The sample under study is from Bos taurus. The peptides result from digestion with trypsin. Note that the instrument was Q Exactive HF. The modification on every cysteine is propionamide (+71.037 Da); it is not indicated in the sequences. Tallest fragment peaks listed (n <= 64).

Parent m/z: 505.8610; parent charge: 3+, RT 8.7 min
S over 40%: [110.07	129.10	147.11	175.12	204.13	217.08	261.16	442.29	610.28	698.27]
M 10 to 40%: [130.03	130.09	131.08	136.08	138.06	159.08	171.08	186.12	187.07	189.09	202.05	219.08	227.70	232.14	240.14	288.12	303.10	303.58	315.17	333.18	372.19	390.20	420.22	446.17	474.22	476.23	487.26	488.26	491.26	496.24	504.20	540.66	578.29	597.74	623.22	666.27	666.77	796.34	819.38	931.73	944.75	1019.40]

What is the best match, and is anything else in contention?
CM(ox)HCSGENYEGK
Match confidence: 99%

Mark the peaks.
147.11 → y(1)
204.13 → y(2)
333.18 → y(3)
496.24 → y(4)
610.28 → y(5)
796.34 → y(7)
597.74 → y(10)++
129.10 → y(1)-H2O
130.09 → y(1)-NH3
186.12 → y(2)-H2O
315.17 → y(3)-H2O
110.07 → Imm-H
136.08 → Imm-Y

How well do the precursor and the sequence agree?
Computed m/z 505.8602, giving +1.5 ppm error.

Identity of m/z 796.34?
Peak at m/z 796.34, assigned y(7): the last 7 residues (GENYEGK), charge 1+.

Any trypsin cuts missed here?
No missed cleavages.